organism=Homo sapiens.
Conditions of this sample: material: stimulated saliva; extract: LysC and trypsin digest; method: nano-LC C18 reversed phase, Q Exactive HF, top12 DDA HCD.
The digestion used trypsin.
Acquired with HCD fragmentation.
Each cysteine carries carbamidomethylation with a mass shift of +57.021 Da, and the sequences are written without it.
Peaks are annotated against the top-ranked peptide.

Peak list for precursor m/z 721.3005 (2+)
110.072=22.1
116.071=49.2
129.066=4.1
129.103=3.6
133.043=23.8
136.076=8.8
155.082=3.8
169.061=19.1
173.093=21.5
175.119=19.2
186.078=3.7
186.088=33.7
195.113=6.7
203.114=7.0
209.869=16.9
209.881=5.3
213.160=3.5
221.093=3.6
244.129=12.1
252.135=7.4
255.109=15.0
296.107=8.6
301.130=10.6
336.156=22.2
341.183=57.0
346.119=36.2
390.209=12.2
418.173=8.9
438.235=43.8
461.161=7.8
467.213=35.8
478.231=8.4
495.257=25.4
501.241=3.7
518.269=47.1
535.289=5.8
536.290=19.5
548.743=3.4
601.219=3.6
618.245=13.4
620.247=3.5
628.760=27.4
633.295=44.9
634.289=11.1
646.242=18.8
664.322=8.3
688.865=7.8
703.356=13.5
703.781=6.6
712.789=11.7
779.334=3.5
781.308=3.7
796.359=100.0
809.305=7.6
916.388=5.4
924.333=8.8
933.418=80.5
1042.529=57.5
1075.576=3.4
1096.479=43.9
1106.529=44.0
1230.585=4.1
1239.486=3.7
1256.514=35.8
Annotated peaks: 175.119 -> y1; 390.209 -> y3; 518.269 -> y4; 633.295 -> y5; 796.359 -> y6; 933.418 -> y7; 467.213 -> y7^2; 1096.479 -> y8; 548.743 -> y8^2; 1256.514 -> y9; 628.760 -> y9^2; 186.088 -> b2; 346.119 -> b3; 646.242 -> b5; 809.305 -> b6; 924.333 -> b7; 501.241 -> y4-NH3; 779.334 -> y6-NH3; 916.388 -> y7-NH3; 1239.486 -> y9-NH3; 620.247 -> y9-NH3^2; 169.061 -> b2-NH3; 618.245 -> a5; 781.308 -> a6; 712.789 -> parent-NH3^2; 301.130 -> int(YH); 461.161 -> int(CYH); 110.072 -> Imm-H; 133.043 -> Imm-C(cam); 136.076 -> Imm-Y
Proposed peptide: GQCYHYDQTNR 99%
Chemical formula: C59H84N20O21S; Monoisotopic mass: 1440.5841 Da; Error: +1.7 ppm; Share of listed intensity explained: 57%; Cleavages seen: 8 of 10; Protein: Repetin (RPTN, Q6XPR3); Residues: 350-360